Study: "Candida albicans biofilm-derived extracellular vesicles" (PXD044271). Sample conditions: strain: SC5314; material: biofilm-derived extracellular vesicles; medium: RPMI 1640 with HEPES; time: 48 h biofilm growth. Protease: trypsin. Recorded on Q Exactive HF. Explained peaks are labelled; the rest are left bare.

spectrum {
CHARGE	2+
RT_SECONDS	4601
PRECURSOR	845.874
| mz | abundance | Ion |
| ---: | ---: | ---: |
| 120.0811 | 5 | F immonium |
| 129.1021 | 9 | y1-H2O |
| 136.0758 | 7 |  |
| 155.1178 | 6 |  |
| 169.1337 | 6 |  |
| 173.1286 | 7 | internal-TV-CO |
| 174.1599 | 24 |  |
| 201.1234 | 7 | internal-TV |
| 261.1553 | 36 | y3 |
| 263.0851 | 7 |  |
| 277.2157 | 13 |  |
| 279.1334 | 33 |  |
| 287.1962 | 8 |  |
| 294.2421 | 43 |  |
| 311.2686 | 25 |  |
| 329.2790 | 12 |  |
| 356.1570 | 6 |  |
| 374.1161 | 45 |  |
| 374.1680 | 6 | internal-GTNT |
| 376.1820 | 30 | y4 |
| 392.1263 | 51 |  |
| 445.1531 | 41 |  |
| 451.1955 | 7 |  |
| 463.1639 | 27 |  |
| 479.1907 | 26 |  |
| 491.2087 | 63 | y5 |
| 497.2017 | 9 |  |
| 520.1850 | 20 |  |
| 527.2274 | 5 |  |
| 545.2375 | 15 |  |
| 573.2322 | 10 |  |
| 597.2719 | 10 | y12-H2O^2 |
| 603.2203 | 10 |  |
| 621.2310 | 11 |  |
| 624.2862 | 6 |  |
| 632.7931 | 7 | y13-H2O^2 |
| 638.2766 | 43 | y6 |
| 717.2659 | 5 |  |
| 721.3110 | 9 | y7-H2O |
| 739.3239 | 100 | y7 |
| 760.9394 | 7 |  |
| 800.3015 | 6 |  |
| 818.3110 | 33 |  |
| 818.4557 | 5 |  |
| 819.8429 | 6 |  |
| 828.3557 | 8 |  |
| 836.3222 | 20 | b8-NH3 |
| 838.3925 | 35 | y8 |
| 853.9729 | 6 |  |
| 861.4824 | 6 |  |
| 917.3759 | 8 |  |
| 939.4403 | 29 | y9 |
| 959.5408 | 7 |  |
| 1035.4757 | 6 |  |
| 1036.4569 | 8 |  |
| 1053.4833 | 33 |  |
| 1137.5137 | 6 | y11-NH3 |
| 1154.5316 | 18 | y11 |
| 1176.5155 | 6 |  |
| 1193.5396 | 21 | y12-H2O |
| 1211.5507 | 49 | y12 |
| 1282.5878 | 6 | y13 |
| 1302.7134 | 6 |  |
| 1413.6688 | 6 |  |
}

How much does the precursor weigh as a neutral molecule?
1689.733 Da, which is the difference m/z − 1.00728 multiplied by 2.

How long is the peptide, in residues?
Its length is 16 residues.

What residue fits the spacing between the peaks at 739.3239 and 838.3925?
A gap of 99.0686 fits valine (V), residue mass 99.0684.

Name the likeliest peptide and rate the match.
C[Carbamidomethyl]FTAGTNTVTFN[Deamidated]DGGK
How sure: 0.99